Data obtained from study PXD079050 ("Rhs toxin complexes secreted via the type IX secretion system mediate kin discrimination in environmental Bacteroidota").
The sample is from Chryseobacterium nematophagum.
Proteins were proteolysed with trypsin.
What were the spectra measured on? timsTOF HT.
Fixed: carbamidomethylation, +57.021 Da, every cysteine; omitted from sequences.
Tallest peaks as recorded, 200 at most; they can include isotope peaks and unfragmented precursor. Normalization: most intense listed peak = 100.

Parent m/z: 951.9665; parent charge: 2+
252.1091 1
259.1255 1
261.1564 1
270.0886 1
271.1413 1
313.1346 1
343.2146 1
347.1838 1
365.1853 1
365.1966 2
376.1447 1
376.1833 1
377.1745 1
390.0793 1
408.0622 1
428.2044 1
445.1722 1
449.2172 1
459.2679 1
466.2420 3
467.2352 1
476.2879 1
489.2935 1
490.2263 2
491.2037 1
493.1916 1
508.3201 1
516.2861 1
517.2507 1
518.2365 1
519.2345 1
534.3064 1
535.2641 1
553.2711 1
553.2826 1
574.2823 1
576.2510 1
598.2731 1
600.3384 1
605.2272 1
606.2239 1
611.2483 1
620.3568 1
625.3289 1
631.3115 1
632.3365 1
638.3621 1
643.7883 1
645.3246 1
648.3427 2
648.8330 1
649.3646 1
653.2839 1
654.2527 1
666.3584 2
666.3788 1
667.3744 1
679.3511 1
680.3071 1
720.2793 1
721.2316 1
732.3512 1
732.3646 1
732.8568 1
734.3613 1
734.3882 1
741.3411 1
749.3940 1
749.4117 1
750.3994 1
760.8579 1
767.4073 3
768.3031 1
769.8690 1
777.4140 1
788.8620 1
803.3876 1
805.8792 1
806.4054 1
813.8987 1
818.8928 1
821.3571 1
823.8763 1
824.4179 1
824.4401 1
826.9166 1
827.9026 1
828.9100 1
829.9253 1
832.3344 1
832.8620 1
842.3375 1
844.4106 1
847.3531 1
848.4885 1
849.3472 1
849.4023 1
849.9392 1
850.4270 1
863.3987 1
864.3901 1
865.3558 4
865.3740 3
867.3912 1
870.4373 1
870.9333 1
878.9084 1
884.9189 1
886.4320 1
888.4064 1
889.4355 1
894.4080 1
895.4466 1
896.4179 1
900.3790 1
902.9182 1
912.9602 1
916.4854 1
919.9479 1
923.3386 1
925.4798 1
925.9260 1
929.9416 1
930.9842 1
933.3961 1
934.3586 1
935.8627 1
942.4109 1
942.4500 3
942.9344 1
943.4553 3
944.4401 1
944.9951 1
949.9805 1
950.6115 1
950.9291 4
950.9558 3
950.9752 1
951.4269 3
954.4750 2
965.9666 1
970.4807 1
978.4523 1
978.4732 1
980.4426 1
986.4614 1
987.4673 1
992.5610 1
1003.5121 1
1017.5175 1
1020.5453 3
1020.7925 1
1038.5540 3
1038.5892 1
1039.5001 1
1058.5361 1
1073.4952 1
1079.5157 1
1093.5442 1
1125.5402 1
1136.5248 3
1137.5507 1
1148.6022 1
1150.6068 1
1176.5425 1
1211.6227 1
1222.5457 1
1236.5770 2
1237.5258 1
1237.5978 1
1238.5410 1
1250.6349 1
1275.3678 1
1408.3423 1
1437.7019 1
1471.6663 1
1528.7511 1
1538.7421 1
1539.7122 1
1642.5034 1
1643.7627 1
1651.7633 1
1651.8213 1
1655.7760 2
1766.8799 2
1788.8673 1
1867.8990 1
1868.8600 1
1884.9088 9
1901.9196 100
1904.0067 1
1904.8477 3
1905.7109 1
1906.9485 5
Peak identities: 252.1091 -> b2, 261.1564 -> y2, 347.1838 -> b3-H2O, 365.1966 -> b3, 449.2172 -> b4-NH3, 466.2420 -> b4, 490.2263 -> y4, 535.2641 -> b5-H2O, 553.2711 -> b5, 638.3621 -> a6, 648.3427 -> b6-H2O, 653.2839 -> y5, 666.3584 -> b6, 749.3940 -> b7-H2O, 750.3994 -> b7-H2O isotope, 760.8579 -> y14-H2O++, 767.4073 -> b7, 768.3031 -> y6, 769.8690 -> y14++, 806.4054 -> b8-H2O, 824.4179 -> b8, 847.3531 -> y7-H2O, 865.3740 -> y7, 878.9084 -> b16++, 886.4320 -> y16-NH3++, 925.4798 -> b9, 978.4523 -> y8, 1020.5453 -> b10-H2O, 1038.5540 -> b10, 1079.5157 -> y9, 1136.5248 -> y10, 1250.6349 -> b12, 1437.7019 -> y13, 1528.7511 -> b14, 1538.7421 -> y14, 1651.8213 -> y15, 1788.8673 -> y16
Matches:
* NHLTSLTGTLPN[Deamidated]YDNNK	0.80
* NHLTSLTGTLPNYDNN[Deamidated]K	0.05
* NHLTSLTGTLPNYDN[Deamidated]NK	0.05
Neutral mass: 1901.918 Da